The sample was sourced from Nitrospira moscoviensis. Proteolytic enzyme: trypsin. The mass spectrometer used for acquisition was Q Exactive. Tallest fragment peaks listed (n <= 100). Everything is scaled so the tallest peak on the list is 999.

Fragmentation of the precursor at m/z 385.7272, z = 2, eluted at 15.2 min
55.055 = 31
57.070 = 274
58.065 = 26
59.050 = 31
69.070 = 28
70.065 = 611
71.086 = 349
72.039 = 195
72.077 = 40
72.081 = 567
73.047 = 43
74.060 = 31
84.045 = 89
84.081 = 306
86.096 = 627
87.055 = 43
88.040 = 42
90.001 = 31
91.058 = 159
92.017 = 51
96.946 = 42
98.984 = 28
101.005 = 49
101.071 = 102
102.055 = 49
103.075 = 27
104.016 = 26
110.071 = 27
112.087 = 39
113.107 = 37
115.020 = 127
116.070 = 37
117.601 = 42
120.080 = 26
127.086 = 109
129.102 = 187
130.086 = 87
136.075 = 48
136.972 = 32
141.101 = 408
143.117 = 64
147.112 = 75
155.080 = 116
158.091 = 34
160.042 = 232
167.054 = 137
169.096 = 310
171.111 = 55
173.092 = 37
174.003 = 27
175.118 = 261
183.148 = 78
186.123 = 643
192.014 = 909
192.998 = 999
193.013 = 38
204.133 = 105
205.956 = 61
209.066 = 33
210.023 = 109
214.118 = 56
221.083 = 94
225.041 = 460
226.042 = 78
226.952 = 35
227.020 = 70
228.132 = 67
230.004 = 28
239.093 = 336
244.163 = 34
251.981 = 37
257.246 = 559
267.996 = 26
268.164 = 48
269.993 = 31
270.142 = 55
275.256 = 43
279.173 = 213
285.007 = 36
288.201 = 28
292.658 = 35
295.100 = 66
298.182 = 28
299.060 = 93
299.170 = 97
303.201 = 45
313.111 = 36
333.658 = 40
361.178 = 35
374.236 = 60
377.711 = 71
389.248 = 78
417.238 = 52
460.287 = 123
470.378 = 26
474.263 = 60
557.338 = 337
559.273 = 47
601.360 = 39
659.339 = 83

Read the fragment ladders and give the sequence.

Precursor at m/z 385.7272 and 2+, hence neutral mass 769.440 Da.

y series, read from the C-terminus, beginning at water plus a proton (19.018):
y1 175.118: +156.100 = R
y2 288.201: +113.083 = L/I
y3 389.248: +101.047 = T
y4 460.287: +71.039 = A
y5 557.338: +97.051 = P
From the last y ion to the intact peptide (MH+): 213.11 = a gap that may be G + R, or N + V (this step gives no order)

These steps get as far as <213.11>PATLR, leaving the gaps open. Each L may be isoleucine.

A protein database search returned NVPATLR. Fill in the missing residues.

Gap 213.11 -> NV (213.111)
Total: 769.445 Da calculated, 769.440 Da from the precursor.

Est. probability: 0.98
Annotation: a2 = 186.123 | imm. L/I = 86.096 | imm. P = 70.065 | imm. V = 72.081 | y5 = 557.338 | y1 = 175.118 | y5²⁺ = 279.173 | y4 = 460.287 | y3 = 389.248 | b2 = 214.118 | int(PAT) = 270.142 | int(VPA) = 268.164 | a1 = 87.055 | imm. R-NH3 = 112.087 | y1-NH3 = 158.091 | imm. T = 74.060 | y2 = 288.201